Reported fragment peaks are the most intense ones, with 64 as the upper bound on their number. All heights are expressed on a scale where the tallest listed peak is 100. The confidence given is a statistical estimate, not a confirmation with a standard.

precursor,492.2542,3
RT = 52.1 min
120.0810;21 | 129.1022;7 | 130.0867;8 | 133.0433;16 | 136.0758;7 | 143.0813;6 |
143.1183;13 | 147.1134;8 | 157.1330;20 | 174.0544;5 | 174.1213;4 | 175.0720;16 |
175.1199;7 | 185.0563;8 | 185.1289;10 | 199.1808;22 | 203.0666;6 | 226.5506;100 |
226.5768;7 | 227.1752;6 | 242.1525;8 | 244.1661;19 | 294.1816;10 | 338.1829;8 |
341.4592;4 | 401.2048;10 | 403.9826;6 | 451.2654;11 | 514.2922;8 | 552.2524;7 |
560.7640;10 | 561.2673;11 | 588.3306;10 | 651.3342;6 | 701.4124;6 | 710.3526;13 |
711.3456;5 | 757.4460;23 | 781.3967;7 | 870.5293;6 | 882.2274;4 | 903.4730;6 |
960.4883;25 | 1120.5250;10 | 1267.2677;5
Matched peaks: 175.1199 (y1), 338.1829 (y2), 451.2654 (y3), 588.3306 (y4), 701.4124 (y5), 903.4730 (y7), 960.4883 (y8), 1120.5250 (y9), 560.7640 (y9(2+)), 185.1289 (b2), 242.1525 (b3), 552.2524 (y9-NH3(2+)), 157.1330 (a2), 133.0433 (immonium C(cam)), 136.0758 (immonium Y), 561.2673 (y9(2+) iso1)
Sequence: LAGLC(+57.02)GSDLHIYR
Chance of being right: 99%
PTMs: carbamidomethylation on C5
Formula: C64H103N19O19S
Theoretical neutral mass: 1473.7398 Da
Precursor error: +0.6 ppm
Intensity explained: 32%
Backbone bonds with an ion: 10 of 12
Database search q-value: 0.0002

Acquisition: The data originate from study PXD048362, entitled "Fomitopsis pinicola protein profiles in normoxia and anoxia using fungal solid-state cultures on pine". Sample origin: Fomitopsis pinicola. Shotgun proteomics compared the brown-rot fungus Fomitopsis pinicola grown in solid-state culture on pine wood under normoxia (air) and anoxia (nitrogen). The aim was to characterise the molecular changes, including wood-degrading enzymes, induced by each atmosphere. Proteins were cut into peptides with trypsin. The mass spectrometer used for acquisition was Orbitrap Exploris 480.